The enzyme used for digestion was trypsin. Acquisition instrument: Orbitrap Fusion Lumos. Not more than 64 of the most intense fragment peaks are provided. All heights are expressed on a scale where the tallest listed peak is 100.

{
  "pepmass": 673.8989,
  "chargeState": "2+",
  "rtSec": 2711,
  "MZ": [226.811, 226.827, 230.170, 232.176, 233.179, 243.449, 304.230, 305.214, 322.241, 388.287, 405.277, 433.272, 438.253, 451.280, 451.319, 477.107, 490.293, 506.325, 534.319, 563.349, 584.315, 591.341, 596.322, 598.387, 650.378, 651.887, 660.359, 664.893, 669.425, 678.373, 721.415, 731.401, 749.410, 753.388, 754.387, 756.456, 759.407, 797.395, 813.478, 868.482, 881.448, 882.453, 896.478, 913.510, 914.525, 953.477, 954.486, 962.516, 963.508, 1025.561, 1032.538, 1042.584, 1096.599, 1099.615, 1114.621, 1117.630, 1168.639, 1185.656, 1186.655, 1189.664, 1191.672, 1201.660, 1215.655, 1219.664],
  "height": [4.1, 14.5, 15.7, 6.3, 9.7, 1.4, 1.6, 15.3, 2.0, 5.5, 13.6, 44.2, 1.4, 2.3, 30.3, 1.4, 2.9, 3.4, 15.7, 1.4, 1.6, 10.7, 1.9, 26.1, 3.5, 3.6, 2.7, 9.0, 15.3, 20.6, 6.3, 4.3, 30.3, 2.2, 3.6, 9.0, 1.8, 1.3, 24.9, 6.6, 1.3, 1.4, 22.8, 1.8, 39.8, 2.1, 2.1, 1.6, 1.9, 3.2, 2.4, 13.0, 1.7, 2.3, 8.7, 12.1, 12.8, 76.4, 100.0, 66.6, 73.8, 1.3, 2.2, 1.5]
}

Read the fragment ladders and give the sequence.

The precursor appears at m/z 673.8989 with charge 2+; its neutral mass is 1345.783 Da.

From the C-terminus, the y series, with water plus one proton (19.018) as its origin:
y1 451.319: +432.301 = K(+304.21)
y2 598.387: +147.068 = F
y3 669.425: +71.038 = A
y4 756.456: +87.031 = S
y5 813.478: +57.022 = G
y6 914.525: +101.047 = T
End of the y ladder to MH+: 432.27 = Q with the terminal +304.21

Series: b; read from: N-terminus; start: a proton (1.007):
b1 433.272: +432.265 = Q with the terminal +304.21
b2 534.319: +101.047 = T
b3 591.341: +57.022 = G
b4 678.373: +87.032 = S
b5 749.410: +71.037 = A
b6 896.478: +147.068 = F
Gap from the last b ion to MH+ - H2O: 432.30 = K(+304.21)

Match = (tmtpro)-QTGSAFK(tmtpro), mass (calc.) = 1345.785 Da.

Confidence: 99%
Interpreted peaks:
| m/z | ion |
|---|---|
| 451.319 | y1 |
| 598.387 | y2 |
| 669.425 | y3 |
| 756.456 | y4 |
| 813.478 | y5 |
| 914.525 | y6 |
| 433.272 | b1 |
| 534.319 | b2 |
| 591.341 | b3 |
| 678.373 | b4 |
| 749.410 | b5 |
| 896.478 | b6 |
| 660.359 | b4-H2O |
| 731.401 | b5-H2O |
| 405.277 | a1 |
| 506.325 | a2 |
| 563.349 | a3 |
| 650.378 | a4 |
| 721.415 | a5 |
| 868.482 | a6 |
| 664.893 | parent-H2O 2+ |
| 305.214 | whole tag |